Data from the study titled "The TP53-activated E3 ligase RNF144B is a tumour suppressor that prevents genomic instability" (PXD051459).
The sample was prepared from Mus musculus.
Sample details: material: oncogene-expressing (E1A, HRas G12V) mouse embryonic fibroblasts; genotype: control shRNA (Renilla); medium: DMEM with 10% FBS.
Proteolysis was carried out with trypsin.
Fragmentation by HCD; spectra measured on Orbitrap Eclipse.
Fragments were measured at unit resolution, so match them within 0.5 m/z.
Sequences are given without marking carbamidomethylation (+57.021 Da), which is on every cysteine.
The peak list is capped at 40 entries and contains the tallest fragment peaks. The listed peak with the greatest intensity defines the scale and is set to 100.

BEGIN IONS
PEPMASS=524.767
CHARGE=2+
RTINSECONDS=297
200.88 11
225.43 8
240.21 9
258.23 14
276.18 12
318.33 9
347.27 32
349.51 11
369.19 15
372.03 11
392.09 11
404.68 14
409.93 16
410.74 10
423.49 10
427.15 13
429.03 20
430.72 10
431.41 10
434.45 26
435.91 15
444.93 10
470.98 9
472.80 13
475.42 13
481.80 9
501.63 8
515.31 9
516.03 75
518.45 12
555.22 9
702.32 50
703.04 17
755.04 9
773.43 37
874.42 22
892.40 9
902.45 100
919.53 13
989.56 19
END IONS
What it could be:
  SSTASGGPGSLK 99%
PTMs: none
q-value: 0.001
Organism: Mus musculus
Order not fixed by the main ion series: A4-G9, S10-L11
Fragment assignments: 258.23 b3-H2O, 276.18 b3, 347.27 y3, 516.03 parent-H2O++, 702.32 y8 or b9, 773.43 y9, 874.42 y10, 902.45 b11